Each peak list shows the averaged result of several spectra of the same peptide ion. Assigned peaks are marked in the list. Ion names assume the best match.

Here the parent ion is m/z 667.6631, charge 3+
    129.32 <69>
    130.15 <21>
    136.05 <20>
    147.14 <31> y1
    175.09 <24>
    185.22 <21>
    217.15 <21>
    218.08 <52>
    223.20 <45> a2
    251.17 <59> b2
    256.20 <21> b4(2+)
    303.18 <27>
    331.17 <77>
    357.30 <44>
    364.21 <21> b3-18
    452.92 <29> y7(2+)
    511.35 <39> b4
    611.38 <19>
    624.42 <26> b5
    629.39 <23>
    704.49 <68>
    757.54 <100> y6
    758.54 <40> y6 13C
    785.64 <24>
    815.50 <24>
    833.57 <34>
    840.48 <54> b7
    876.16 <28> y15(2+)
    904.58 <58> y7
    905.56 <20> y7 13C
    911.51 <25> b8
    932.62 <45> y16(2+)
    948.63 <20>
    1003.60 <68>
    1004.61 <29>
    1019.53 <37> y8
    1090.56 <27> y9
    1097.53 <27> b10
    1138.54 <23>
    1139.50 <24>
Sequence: HLMEITDAADFPLREDK
ID confidence: confident, 99%
Theoretical neutral mass: 1999.9673 Da
Share of listed intensity explained: 50%
Cleavages seen: 10 of 16
Order not fixed by the main ion series: M3-E4, T6-D7, P12-D16

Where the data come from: This one is from Zea mays. Fragmentation used: HCD. Low-resolution MS/MS; allow 0.5 m/z on fragment masses.